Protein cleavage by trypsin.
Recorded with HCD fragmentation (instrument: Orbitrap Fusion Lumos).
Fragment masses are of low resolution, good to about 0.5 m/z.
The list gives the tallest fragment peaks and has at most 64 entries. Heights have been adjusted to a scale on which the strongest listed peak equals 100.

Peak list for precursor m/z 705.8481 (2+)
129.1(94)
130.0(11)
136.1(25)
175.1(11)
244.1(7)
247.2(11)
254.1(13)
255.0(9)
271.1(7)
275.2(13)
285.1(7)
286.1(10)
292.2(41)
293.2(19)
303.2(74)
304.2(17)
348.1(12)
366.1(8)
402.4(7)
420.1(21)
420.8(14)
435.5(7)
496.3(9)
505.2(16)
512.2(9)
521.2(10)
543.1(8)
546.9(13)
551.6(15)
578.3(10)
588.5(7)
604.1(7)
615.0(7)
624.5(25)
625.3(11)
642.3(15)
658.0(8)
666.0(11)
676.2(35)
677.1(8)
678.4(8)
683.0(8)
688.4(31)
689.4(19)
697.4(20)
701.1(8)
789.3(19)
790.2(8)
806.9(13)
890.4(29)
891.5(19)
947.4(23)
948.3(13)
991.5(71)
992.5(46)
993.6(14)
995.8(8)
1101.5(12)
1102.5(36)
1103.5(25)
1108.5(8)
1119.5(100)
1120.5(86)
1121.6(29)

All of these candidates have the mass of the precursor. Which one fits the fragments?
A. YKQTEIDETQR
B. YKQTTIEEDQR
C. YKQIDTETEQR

B
b and y ions matched: 11 for A, 15 for B and 9 for C.

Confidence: very high, 99%
Annotation:
y1 175.1
y2 303.2
y5 676.2
y6 789.3
y7 890.4
y8 991.5
y8++ 496.3
y9 1119.5
y10++ 624.5
b2 292.2
b3 420.1
b4 521.2
b9 1108.5
y2-H2O 285.1
y2-NH3 286.1
y9-H2O 1101.5
b3-H2O 402.4
b5-H2O 604.1
y5 isotope 677.1
y6 isotope 790.2
y7 isotope 891.5
y8 isotope 992.5
y9 isotope 1120.5